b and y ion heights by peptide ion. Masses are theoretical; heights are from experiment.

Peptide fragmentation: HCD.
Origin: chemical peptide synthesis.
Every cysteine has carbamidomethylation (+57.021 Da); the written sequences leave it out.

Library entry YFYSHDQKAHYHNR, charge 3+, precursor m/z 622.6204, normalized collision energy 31
175.119 : 7 y1
311.139 : 30 b2
363.675 : 7 y5 2+
399.194 : 7 y6 2+
426.221 : 12 y3
584.784 : 12 y9 2+
589.284 : 16 y4
653.313 : 26 y10 2+
696.829 : 49 y11 2+
726.343 : 21 y5
778.361 : 100 y12 2+
797.380 : 16 y6
851.895 : 19 y13 2+
1053.534 : 5 y8

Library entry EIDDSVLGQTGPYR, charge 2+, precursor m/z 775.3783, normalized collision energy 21
175.119 : 6 y1
243.134 : 11 b2
358.161 : 3 b3
435.235 : 15 y3
473.188 : 7 b4
492.257 : 32 y4
539.288 : 1 y10 2+
560.220 : 8 b5
593.304 : 31 y5
654.315 : 7 y12 2+
659.288 : 27 b6
721.363 : 14 y6
772.372 : 22 b7
778.384 : 100 y7
829.394 : 4 b8
891.468 : 63 y8
957.452 : 5 b9
990.537 : 11 y9
1058.500 : 6 b10
1077.569 : 7 y10
1115.521 : 2 b11
1192.596 : 4 y11
1307.623 : 12 y12

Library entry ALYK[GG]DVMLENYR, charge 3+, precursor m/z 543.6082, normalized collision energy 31
175.119 : 10 y1
185.128 : 25 b2
338.182 : 7 y2
347.680 : 6 y5 2+
348.192 : 3 b3
413.200 : 3 y6 2+
452.225 : 34 y3
581.268 : 84 y4
590.330 : 2 b4
641.316 : 16 y9 2+
694.352 : 100 y5
705.357 : 9 b5
722.848 : 37 y10 2+
779.390 : 2 y11 2+
804.425 : 19 b6
825.392 : 46 y6
924.461 : 13 y7
935.466 : 12 b7
1039.488 : 36 y8
1281.626 : 1 y9

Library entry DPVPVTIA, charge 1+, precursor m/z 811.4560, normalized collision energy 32
203.139 : 5 y2
213.087 : 28 b2
304.187 : 25 y3
312.155 : 53 b3
409.208 : 28 b4
500.308 : 100 y5
508.277 : 21 b5
599.376 : 4 y6
609.324 : 6 b6
722.408 : 4 b7

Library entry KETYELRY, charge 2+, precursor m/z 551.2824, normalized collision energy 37
182.081 : 1 y1
258.145 : 8 b2
338.182 : 5 y2
359.193 : 2 b3
451.266 : 30 y3
460.745 : 2 b7 2+
580.309 : 22 y4
651.298 : 2 b5
743.372 : 29 y5
844.420 : 100 y6
973.463 : 89 y7